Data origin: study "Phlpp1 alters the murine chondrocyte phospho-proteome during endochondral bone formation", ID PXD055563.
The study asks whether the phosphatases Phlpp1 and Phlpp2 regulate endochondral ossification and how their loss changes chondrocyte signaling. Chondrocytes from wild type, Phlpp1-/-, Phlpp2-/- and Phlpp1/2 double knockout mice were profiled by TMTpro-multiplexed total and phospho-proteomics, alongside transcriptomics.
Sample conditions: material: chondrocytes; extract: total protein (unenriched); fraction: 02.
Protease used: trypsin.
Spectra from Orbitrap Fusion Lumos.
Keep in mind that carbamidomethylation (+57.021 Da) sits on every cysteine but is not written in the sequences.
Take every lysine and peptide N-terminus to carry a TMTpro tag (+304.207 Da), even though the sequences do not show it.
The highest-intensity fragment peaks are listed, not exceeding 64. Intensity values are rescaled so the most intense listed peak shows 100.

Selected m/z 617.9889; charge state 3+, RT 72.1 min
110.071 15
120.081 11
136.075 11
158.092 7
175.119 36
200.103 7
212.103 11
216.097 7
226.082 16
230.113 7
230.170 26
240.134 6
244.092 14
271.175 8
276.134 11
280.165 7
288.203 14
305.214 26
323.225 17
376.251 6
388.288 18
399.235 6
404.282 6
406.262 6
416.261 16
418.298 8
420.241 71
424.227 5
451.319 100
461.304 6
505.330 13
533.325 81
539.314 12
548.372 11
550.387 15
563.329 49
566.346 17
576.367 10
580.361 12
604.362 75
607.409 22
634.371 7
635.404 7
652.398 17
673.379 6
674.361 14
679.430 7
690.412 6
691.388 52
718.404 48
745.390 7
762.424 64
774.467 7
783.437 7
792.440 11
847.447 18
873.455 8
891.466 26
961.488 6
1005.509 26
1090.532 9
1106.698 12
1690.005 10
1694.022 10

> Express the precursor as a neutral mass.
By the relation M = (m/z − 1.00728) × 3, M is 1850.945 Da.

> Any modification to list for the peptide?
None.

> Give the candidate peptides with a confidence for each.
1. DIANENEAQFQIR 0.99

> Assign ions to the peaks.
120.081  imm(F)
158.092  y1-NH3+
175.119  y1+
200.103  internal AQ
216.097  internal NE-CO
226.082  internal NE-H2O
244.092  internal NE
271.175  y2-NH3+
276.134  internal QF
288.203  y2+
305.214  intact tag
399.235  y3-NH3+
416.261  y3+
420.241  b1+
505.330  a2+
533.325  b2+
563.329  y4+
576.367  a3+
604.362  b3+
674.361  y5-NH3+
690.412  a4+
691.388  y5+
718.404  b4+
762.424  y6+
847.447  b5+
873.455  y7-H2O+
891.466  y7+
961.488  b6+
1005.509  y8+
1090.532  b7+

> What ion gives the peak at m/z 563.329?
m/z 563.329 is assigned as y4+, that is, the last 4 residues (FQIR), charge 1+.

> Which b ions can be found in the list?
b1, b2, b3, b4, b5, b6 and b7.

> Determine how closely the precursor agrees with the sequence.
m/z calculated: 617.9889. Resulting error: +0.1 ppm.

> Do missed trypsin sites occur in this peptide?
Zero.